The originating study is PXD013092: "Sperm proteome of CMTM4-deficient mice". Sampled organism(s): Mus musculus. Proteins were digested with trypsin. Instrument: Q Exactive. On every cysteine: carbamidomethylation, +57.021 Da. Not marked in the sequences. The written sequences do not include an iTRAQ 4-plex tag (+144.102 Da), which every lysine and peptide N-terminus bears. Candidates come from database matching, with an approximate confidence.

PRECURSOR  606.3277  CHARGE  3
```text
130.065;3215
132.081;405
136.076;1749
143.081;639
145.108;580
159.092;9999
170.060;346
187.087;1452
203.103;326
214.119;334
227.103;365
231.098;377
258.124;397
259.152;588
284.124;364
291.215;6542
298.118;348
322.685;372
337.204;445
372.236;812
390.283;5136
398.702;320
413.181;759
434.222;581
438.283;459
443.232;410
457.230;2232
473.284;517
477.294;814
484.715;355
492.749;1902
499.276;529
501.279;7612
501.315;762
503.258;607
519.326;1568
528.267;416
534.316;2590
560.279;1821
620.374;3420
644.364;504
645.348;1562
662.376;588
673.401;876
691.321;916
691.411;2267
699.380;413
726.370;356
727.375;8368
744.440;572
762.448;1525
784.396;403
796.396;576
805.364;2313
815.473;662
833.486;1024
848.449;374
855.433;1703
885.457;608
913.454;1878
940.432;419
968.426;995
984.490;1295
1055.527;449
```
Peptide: NLEPEWAAAATEVK (99%)
Theoretical neutral mass: 1815.9610 Da
Precursor error: +0.1 ppm
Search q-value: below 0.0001
Residues the ladder does not order: P4-E5
Peaks accounted for: y1+ 291.215, y2+ 390.283, y3+ 519.326, y4+ 620.374, y5+ 691.411, y6+ 762.448, y7+ 833.486, b1+ 259.152, b2+ 372.236, b3+ 501.279, b5+ 727.375, b6+ 913.454, b7+ 984.490, b8+ 1055.527, y3-H2O+ 501.315, y5-H2O+ 673.401, y5-H2O++ 337.204, y6-H2O+ 744.440, y7-H2O+ 815.473, a3+ 473.284, a5+ 699.380, a6+ 885.457, int(AA) 143.081, int(TE-CO) 203.103, int(AAA) 214.119, int(EP) 227.103, int(TE) 231.098, int(WA) 258.124, int(PEW) 413.181, imm(W) 159.092, cleaved tag 145.108